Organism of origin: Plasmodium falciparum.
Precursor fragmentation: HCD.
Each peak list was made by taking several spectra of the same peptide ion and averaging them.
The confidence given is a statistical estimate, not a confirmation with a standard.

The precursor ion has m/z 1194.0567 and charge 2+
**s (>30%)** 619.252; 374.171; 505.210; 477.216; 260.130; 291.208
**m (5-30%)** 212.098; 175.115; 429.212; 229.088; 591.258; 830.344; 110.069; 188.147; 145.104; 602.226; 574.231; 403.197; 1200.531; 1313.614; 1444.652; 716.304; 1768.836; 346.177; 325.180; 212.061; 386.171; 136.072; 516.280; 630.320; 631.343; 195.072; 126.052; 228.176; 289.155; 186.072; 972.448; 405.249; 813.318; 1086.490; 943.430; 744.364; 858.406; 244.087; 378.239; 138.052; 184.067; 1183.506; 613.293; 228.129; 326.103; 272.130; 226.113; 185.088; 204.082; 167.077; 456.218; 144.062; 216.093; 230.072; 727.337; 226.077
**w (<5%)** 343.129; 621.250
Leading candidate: [iTRAQ4plex]-DNMNPNIMLNNNNNNINNR (confidence 99%)
Modified residues: an iTRAQ 4-plex tag on the N-terminus; Calculated mass: 2386.0988 Da; Share of listed intensity explained: 72%
Peak annotations: 145.10 is intact tag, 175.12 is y1, 212.10 is int NP, 228.13 is int NI, 229.09 is int NN, 260.13 is b1, 272.13 is y2-NH3, 289.16 is y2, 325.18 is int PNI, 343.13 is int NNN, 346.18 is a2, 374.17 is b2, 386.17 is y3-NH3, 403.20 is y3, 456.22 is int PNIM, 477.22 is a3, 505.21 is b3, 516.28 is y4, 591.26 is a4, 602.23 is b4-NH3, 613.29 is y5-NH3, 619.25 is b4, 630.32 is y5, 716.30 is b5, 727.34 is y6-NH3, 744.36 is y6, 813.32 is b6-NH3, 830.34 is b6, 858.41 is y7, 943.43 is b7, 972.45 is y8, 1086.49 is y9, 1183.51 is y10-NH3, 1200.53 is y10, 1313.61 is y11, 1444.65 is y12, 1768.84 is y15